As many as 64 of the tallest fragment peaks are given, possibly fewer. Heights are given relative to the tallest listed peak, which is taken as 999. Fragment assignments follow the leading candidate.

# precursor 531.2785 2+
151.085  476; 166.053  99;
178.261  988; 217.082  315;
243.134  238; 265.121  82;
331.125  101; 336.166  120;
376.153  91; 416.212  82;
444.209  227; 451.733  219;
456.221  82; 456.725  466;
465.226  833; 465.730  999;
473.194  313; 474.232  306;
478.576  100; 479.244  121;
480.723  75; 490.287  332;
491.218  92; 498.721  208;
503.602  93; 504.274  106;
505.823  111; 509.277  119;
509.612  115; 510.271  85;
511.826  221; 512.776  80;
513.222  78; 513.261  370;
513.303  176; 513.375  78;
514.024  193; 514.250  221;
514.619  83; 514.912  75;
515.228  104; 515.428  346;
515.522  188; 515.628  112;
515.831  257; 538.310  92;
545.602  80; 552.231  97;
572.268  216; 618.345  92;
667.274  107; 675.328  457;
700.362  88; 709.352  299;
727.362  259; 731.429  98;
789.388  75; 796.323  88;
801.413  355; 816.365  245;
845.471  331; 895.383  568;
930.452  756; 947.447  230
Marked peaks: 490.287 [y4]; 618.345 [y5 +Q]; 731.429 [y6 +L]; 845.471 [y7 +N]; 217.082 [b2 +SE]; 331.125 [b3 +N]; 444.209 [b4 +L]; 572.268 [b5 +Q]; 700.362 [b6 +K]; 801.413 [b7 +T]; 930.452 [b8 +E]; 465.730 [b8++]; 243.134 [y2-H2O]; 479.244 [y8-NH3++]; 456.725 [b8-H2O++]; 416.212 [a4]
Likeliest peptide: SENLQKTEL
Probability correct: 99%
Also possible: none found
Modified residues: none; Monoisotopic mass: 1060.5401 Da; Error: +2.3 ppm; Intensity explained: 33%; Cleavages seen: 7 of 8; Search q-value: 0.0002; Source protein: Nuclear receptor coactivator 7 (NCOA7, Q8NI08); Species: Homo sapiens

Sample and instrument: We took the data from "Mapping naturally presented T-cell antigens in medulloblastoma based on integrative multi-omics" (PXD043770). The sample was obtained from Homo sapiens. Sample details: material: brain tumor tissue; clinical group: medulloblastoma; extract: HLA class I immunoprecipitation (W6/32). The workflow contained no protease digestion step. Tandem mass spectra were obtained on Orbitrap Fusion Lumos by means of CID fragmentation.